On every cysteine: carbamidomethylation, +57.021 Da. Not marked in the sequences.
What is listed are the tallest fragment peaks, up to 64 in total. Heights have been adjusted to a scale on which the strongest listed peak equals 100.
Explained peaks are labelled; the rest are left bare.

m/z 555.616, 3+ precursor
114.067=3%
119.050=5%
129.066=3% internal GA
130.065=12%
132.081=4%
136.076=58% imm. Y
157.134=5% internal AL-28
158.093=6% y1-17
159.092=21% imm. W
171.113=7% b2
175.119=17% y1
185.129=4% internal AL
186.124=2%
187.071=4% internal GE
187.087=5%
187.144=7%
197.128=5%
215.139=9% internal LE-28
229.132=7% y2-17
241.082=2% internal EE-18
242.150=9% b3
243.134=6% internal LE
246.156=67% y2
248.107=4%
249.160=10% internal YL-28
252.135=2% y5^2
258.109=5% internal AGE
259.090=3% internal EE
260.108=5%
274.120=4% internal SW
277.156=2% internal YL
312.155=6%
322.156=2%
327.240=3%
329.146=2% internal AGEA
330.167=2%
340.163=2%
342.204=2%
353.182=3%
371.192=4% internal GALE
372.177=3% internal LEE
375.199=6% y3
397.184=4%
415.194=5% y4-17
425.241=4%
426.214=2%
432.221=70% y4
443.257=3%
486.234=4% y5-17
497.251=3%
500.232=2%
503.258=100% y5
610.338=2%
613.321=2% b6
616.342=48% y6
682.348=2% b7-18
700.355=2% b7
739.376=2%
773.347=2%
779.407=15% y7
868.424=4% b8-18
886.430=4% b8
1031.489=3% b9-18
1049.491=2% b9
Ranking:
#1 IGALEESWYLAGEAR, 0.98
Modifications: none
Molecular formula: C75H113N19O24
Theoretical neutral mass: 1663.8206 Da
Backbone bonds with an ion: 11 of 14
Source protein: Phenylethanolamine N-methyltransferase (PNMT, P11086)
Protein positions: 214-228
Species: Homo sapiens
Measured neutral mass: 1663.826 Da

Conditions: Taxonomy: Homo sapiens. Fragmentation: HCD.